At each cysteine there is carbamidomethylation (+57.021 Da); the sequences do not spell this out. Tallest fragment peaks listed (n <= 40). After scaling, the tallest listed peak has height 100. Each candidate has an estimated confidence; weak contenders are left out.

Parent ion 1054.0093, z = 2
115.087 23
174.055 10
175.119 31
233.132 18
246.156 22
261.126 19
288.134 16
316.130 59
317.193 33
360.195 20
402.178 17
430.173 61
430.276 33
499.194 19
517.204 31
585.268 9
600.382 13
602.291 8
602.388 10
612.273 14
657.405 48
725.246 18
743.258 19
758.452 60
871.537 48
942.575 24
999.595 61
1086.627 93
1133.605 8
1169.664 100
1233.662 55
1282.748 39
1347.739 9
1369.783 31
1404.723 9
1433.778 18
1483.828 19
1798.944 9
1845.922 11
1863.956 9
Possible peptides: {"EDPW(diox)NSIM(ox)SGALTGGILAAR": "probable"}
PTMs: dioxidation on W4 and oxidation on M8
Elemental formula: C89H143N25O32S
Intensity explained: 84%
Bond coverage: 13 of 19
Neutral mass: 2106.004 Da
Order not shown by the fragments: E1-N5, S6-I7, G15-I16
What each peak is: 175.119 -> y(1) | 246.156 -> y(2) | 317.193 -> y(3) | 430.276 -> y(4) | 600.382 -> y(6) | 657.405 -> y(7) | 758.452 -> y(8) | 871.537 -> y(9) | 942.575 -> y(10) | 999.595 -> y(11) | 1086.627 -> y(12) | 1233.662 -> y(13) | 1433.778 -> y(15) | 1169.664 -> y(13)-CH4SO | 1282.748 -> y(14)-CH4SO | 1369.783 -> y(15)-CH4SO | 1483.828 -> y(16)-CH4SO | 1798.944 -> y(18)-CH4SO | 1845.922 -> y(18)-NH3 | 743.258 -> b(6)-H2O | 233.132 -> internal IM(ox)-CO | 261.126 -> internal IM(ox) | 288.134 -> internal PW(diox)-CO | 316.130 -> internal PW(diox) | 430.173 -> internal PW(diox)N | 517.204 -> internal PW(diox)NS

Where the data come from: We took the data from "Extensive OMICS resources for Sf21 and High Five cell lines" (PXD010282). The study's record names Spodoptera frugiperda and Trichoplusia ni. Protease used: trypsin. Note that fragments of known charge are reported as if singly charged.